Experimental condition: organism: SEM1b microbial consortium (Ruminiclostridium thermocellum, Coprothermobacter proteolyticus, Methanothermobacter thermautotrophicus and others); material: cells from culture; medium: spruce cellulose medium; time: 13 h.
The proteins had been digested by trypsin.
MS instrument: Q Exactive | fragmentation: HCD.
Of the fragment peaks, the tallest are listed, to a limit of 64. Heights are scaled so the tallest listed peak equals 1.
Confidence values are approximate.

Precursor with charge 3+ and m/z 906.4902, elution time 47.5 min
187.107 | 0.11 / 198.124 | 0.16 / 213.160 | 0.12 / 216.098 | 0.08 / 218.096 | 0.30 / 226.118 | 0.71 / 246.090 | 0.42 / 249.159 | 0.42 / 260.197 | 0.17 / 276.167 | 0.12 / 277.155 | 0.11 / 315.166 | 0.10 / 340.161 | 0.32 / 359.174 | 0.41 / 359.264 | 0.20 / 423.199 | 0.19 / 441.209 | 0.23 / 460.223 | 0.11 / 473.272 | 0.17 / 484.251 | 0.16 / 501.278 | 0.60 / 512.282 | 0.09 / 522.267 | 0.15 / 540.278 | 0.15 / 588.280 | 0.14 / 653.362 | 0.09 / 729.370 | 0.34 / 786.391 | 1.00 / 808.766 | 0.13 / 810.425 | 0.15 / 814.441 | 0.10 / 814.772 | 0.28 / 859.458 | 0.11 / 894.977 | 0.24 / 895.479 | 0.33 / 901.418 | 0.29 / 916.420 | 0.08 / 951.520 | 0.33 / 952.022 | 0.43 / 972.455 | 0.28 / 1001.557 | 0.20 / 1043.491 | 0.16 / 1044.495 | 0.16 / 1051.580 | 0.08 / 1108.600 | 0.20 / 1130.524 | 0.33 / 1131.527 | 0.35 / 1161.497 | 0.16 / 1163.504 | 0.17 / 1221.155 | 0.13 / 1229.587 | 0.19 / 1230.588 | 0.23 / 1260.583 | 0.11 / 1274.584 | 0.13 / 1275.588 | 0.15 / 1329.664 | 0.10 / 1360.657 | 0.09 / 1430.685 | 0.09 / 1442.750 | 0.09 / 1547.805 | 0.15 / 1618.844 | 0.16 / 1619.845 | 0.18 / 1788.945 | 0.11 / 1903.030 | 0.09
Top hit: YLPQNTVIAVAGNFEEDRIIDVIK [strong]
PTMs: none
Chemical formula: C123H197N31O38
Calculated monoisotopic mass: 2716.4436 Da
Precursor error: +1.9 ppm
Share of listed intensity explained: 26%
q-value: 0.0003
Source protein: Peptidase M16 domain protein (Cthe_0419, A3DCH8)
Organism: Acetivibrio thermocellus
Neutral mass: 2716.449 Da
Order taken from the database: Y1-L2, P3-Q4, T6-V7, G12-D21, I23-K24
Annotated peaks: y(2) (260.197) | y(3) (359.264) | y(13) (1547.805) | y(14) (1618.844) | y(15)++ (859.458) | y(16) (1788.945) | y(16)++ (894.977) | y(17)++ (951.520) | y(19)++ (1051.580) | y(20)++ (1108.600) | y(22)++ (1221.155) | y(22)+++ (814.441) | b(2) (277.155) | b(4)-H2O (484.251) | a(2) (249.159) | y(16)++ iso1 (895.479) | y(17)++ iso1 (952.022) | y(14) iso1 (1619.845)